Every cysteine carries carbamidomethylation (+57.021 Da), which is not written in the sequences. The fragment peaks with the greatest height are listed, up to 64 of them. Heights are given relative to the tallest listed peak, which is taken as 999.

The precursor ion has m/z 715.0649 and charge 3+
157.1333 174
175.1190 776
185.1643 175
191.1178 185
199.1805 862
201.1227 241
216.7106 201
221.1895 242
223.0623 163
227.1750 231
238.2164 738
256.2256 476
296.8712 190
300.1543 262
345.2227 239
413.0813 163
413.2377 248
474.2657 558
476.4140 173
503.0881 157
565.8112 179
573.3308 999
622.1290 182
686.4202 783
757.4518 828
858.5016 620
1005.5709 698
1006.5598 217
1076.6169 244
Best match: ILADLAVNDAAAFTALVEVAR
Assignment confidence: firm
Modifications: none; Bonds covered: 11 of 20; Species: Frankia alni; Measured neutral mass: 2142.173 Da; Order not shown by the fragments: A3-D4, L5-A11, V19-A20
Ion assignments: 573.3308 (y5), 199.1805 (a2), 757.4518 (y7), 686.4202 (y6), 175.1190 (y1), 1005.5709 (y9), 858.5016 (y8), 474.2657 (y4), 300.1543 (LAD internal), 413.2377 (b4), 1076.6169 (y10), 345.2227 (y3), 227.1750 (b2), 565.8112 (y11-NH3^2)

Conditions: The sample is from Frankia alni ACN14a. The sample: strain: ACN14a. Protease used: trypsin. Note that the instrument was Q Exactive.